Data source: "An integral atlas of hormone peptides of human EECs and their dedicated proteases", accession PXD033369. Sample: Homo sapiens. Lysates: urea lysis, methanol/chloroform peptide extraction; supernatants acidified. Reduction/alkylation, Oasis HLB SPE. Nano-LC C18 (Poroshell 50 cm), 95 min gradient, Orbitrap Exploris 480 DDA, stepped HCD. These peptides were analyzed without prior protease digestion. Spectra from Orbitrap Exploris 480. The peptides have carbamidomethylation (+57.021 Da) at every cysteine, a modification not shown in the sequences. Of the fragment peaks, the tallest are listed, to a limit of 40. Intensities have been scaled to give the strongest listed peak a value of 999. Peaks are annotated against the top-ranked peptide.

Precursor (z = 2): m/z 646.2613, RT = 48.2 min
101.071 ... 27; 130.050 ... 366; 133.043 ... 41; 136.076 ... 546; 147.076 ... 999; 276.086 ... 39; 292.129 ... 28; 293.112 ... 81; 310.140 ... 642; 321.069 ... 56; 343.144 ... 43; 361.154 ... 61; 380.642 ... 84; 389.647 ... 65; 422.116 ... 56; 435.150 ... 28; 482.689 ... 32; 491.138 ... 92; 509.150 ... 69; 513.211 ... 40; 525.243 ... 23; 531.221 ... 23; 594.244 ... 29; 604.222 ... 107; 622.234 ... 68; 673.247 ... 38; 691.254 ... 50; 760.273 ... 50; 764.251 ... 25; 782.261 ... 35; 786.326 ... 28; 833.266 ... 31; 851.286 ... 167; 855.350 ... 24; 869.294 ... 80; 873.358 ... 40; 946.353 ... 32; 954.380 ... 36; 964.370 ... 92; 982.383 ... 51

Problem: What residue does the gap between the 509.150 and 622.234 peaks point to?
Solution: Observed 113.084, residue mass 113.084, matched to leucine or isoleucine (L/I).

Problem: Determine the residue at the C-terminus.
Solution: Q, glutamine.

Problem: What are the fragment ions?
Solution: 147.08 y1 +Q, 310.14 y2 +Y, 321.07 b2 +CC, 422.12 b3 +T, 509.15 b4 +S, 622.23 b5 +I, 782.26 b6 +C, 869.29 b7 +S, 982.38 b8 +L, 130.05 y1-NH3, 292.13 y2-H2O, 293.11 y2-NH3, 491.14 b4-H2O, 604.22 b5-H2O, 764.25 b6-H2O, 851.29 b7-H2O, 964.37 b8-H2O, 133.04 a1, 954.38 a8, 343.14 internal-SIC-H2O, 361.15 internal-SIC, 101.07 imm Q, 136.08 imm Y

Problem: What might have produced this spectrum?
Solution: CCTSICSLYQ 99%

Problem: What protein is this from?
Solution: Insulin (INS, P01308), residues 95 to 104.

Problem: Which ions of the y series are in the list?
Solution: y1 and y2.

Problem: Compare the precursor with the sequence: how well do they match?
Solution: From the calculated m/z, 646.2594, an error of +2.9 ppm follows.